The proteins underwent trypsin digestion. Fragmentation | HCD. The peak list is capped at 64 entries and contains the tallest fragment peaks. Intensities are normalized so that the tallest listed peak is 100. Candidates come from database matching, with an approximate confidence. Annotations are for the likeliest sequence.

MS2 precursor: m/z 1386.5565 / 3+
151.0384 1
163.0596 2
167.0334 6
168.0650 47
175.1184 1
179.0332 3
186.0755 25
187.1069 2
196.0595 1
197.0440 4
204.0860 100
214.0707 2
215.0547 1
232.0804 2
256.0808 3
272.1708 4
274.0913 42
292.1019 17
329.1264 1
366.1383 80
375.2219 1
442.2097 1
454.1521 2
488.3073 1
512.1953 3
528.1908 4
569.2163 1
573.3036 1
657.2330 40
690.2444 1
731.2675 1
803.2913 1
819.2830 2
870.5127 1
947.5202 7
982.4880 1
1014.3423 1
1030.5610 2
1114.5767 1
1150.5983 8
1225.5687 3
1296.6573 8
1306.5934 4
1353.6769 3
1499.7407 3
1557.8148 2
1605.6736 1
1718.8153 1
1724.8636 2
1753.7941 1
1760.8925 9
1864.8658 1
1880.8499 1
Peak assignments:
  375.2219 y3 +VEK
  488.3073 y4 +L
  573.3036 b5
  329.1264 b3-H2O
  442.2097 b4-H2O
  168.0650 HexNAc-2H2O
  186.0755 HexNAc-H2O
  204.0860 HexNAc
  274.0913 NeuAc-H2O
  292.1019 NeuAc
  366.1383 HexHexNAc
  512.1953 HexHexNAcFuc
  528.1908 Hex2HexNAc
  657.2330 HexHexNAcNeuAc
  947.5202 Y0
  1150.5983 Y1
  1296.6573 Y1+Fuc
  1353.6769 Y2
  1499.7407 Y2+Fuc
Peptide candidates:
- N(HexNAc6Hex6Fuc1NeuAc3)MTLLVEK	fairly confident, 90%
Modifications: an N-glycan of composition HexNAc6Hex6Fuc1NeuAc3 on N1
Chemical formula: C164H273N19O101S
Calculated mass: 4156.6531 Da
Precursor error: -1.3 ppm
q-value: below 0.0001
Observed mass: 4156.648 Da
Order not shown by the fragments: N1-L4, V6-K8